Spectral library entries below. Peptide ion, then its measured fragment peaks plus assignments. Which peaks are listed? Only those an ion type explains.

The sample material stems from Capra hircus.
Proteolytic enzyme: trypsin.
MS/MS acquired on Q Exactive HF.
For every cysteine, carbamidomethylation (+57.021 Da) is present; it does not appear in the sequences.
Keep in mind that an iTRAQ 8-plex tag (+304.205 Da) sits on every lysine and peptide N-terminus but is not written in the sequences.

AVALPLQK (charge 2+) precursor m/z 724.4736
101.071	7	imm. Q
183.150	9	internal LP-CO
211.144	8	internal LP
305.209	19	tag ion
339.203	15	internal PLQ
348.251	12	a1
376.246	98	b1
447.320	17	a2
451.316	34	y1
475.315	59	b2
518.356	12	a3
546.350	100	b3
562.347	10	y2-NH3
579.376	7	y2
659.436	51	b4
789.510	50	y4
902.604	8	y5
ID confidence: high

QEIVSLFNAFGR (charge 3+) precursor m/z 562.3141
101.072	8	imm. Q
102.055	28	imm. E
158.092	29	y1-NH3
173.128	21	internal SL-CO
175.119	24	y1
186.087	12	internal NA
201.124	10	internal SL
215.114	13	y2-NH3
232.140	14	y2
262.119	26	internal FN
333.156	22	internal FNA
362.182	14	y3-NH3
379.210	22	y3
405.277	8	a1
433.269	100	b1
450.246	15	y4
534.313	27	a2
547.257	10	y5-NH3
564.287	43	y5
647.400	15	a3
675.394	55	b3
711.363	46	y6
774.466	14	b4
824.439	9	y7
843.480	21	b5-H2O
861.490	8	b5
911.477	41	y8
1010.527	14	y9
ID confidence: high